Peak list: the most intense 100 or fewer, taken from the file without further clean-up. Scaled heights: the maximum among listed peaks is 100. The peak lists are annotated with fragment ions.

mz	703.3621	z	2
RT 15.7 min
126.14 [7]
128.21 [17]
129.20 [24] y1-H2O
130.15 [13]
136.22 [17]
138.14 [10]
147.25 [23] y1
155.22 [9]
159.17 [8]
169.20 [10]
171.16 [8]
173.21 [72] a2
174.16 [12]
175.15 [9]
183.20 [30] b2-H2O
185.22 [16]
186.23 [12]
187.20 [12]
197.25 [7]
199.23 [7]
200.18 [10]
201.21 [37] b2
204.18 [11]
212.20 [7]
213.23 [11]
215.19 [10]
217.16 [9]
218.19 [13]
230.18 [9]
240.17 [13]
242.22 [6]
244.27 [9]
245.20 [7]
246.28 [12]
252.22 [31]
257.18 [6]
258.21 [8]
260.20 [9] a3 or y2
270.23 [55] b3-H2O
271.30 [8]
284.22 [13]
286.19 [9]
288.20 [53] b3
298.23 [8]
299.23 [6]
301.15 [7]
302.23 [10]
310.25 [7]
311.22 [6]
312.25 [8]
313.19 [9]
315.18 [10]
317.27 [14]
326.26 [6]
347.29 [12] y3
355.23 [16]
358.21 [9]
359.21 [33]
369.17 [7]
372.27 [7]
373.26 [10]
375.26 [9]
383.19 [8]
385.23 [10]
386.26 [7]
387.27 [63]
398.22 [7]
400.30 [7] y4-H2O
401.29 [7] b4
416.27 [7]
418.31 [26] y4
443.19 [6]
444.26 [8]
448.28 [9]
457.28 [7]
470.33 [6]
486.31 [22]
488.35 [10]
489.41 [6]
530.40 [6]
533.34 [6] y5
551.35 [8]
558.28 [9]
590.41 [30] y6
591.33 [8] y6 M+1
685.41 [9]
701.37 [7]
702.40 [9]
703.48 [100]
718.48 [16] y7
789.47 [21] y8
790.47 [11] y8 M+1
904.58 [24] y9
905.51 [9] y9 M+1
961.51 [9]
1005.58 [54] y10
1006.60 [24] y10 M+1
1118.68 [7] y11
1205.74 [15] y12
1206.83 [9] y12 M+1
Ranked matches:
#1 VTSITDAQGDASLK | almost certain, 99%
Monoisotopic mass: 1404.7096 Da; Matched intensity: 40%; Source protein: Apolipophorins (LOC408961, A0A7M7SQ18); Organism: Apis mellifera; Observed mass: 1404.710 Da; Termini: one end was not made by the enzyme

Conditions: Organism: Apis mellifera. Experimental condition: material: hemocytes; extract: cell-surface tryptic shaving peptides. Proteins were cut into peptides with trypsin. Mass spectrometer Orbitrap Exploris 240, fragmentation HCD. Low-resolution MS/MS; allow 0.5 m/z on fragment masses.